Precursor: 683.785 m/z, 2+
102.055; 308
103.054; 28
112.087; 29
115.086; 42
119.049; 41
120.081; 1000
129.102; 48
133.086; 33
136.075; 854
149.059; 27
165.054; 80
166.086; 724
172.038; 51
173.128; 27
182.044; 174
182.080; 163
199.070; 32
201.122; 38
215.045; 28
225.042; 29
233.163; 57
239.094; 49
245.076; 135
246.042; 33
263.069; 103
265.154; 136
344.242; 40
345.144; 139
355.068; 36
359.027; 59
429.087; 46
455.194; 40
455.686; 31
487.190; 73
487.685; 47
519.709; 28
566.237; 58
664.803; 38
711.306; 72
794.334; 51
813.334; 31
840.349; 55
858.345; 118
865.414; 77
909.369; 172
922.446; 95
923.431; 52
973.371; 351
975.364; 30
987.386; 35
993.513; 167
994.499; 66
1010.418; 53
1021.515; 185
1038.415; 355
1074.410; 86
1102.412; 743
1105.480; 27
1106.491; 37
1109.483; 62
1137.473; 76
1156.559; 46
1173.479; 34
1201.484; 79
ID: DM[+15.9949]FRYEDEVF
Conf.: 0.99
Close rivals: nothing close
Modifications: oxidation on M2
Formula: C61H83N13O21S
Bond coverage: 6 of 9
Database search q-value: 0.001
Source protein: Ras GTPase-activating protein-binding protein 2 (G3BP2, Q9UN86)
Taxon: Homo sapiens
Order not shown by the fragments: D1-M2, F3-R4, Y5-E6
Assignments:
- Imm-E, 102.055
- Imm-R-NH3, 112.087
- Imm-F, 120.081
- Imm-Y, 136.075
- y1, 166.086
- b2-CH4SO, 199.070
- internal-ED, 245.076
- b2, 263.069
- y2, 265.154
- b7^2, 487.190
- b4, 566.237
- b6, 858.345
- b7-CH4SO, 909.369
- b7, 973.371
- b8-CH4SO, 1038.415
- b8, 1102.412
- a9, 1173.479
- b9, 1201.484

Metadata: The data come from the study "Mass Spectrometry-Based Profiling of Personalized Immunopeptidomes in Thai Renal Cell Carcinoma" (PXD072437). The sample was obtained from Homo sapiens. The sample: material: kidney tumour tissue; clinical group: renal cell carcinoma; extract: HLA class I immunopeptides (W6/32 immunoprecipitation); fraction: 6. Data were acquired on peptides that had not been treated with a protease. Acquired on Q Exactive HF.